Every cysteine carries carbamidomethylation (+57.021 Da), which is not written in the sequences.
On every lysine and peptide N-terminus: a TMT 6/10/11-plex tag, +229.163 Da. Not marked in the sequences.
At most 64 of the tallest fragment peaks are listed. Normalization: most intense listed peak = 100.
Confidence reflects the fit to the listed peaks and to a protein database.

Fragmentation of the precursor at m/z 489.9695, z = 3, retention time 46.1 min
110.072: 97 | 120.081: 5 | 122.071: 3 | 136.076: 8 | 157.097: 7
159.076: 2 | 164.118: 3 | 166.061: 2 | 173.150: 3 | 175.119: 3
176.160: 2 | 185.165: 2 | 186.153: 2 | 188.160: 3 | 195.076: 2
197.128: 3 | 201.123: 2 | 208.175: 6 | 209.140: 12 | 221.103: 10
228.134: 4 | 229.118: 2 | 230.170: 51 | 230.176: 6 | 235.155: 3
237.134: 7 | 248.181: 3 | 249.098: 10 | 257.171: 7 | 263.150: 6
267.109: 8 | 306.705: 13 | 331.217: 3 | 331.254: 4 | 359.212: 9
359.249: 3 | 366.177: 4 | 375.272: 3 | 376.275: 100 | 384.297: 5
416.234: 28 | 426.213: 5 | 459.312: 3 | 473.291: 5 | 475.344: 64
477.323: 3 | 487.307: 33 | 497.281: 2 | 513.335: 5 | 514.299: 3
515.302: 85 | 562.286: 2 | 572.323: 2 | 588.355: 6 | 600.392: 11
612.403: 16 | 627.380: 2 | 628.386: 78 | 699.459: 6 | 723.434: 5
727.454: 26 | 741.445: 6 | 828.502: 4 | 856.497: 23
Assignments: [(110.072, "imm(H)"), (157.097, "GV internal"), (201.123, "VE-28 internal"), (209.140, "HV-28 internal"), (229.118, "VE internal"), (230.170, "cleaved tag"), (237.134, "HV internal"), (249.098, "EH-18 internal"), (267.109, "EH internal"), (306.705, "y3^2+"), (331.217, "a1"), (359.212, "b1"), (359.249, "y1-17"), (366.177, "VEH internal"), (376.275, "y1"), (416.234, "b2"), (475.344, "y2"), (487.307, "a3"), (497.281, "b7^2+"), (515.302, "b3"), (600.392, "a4"), (612.403, "y3"), (628.386, "b4"), (699.459, "a5"), (723.434, "y4-18"), (727.454, "b5"), (741.445, "y4"), (828.502, "a6"), (856.497, "b6")]
Rank 1: EGVLVEHVK - 99%
Monoisotopic mass: 1466.8863 Da; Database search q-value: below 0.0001; Protein: Bis(5'-adenosyl)-triphosphatase ENPP4 (ENPP4, Q9Y6X5); Taxon: Homo sapiens; Precursor neutral mass: 1466.887 Da

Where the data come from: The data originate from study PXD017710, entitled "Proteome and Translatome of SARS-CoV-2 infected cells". Species: Homo sapiens. The sample: run type: fraction series; material: cells; fraction: 3. The proteins underwent trypsin digestion. Tandem mass spectra were obtained on Q Exactive HF by means of HCD fragmentation.